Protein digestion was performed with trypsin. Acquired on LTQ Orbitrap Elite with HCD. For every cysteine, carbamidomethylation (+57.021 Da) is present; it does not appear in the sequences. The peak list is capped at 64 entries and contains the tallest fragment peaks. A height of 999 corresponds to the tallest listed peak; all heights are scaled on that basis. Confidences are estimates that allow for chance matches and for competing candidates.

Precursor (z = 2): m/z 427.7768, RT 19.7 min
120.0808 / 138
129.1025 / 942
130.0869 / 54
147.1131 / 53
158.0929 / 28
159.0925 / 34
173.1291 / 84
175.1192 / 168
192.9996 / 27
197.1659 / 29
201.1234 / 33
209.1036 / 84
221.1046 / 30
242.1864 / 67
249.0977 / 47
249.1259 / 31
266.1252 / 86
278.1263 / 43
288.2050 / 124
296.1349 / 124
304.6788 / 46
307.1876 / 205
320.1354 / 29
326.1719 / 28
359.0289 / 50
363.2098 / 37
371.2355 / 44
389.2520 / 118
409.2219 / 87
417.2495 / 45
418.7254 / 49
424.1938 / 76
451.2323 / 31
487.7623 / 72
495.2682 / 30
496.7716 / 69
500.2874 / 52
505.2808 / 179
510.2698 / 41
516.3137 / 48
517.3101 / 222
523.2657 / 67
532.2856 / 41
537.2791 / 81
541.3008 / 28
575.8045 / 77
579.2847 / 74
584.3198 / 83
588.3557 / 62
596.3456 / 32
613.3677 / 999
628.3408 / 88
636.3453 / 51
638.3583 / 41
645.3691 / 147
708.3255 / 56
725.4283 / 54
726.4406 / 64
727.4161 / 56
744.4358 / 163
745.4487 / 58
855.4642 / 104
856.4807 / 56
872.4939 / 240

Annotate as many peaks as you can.
613.3677: y5; 307.1876: y5++; 175.1192: y1; 288.2050: y2; 242.1864: b2; 516.3137: y4; 417.2495: y3; 371.2355: y6++; 596.3456: y5-NH3; 326.1719: internal-PVE; 158.0929: y1-NH3

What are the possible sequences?
LKPVELR 0.90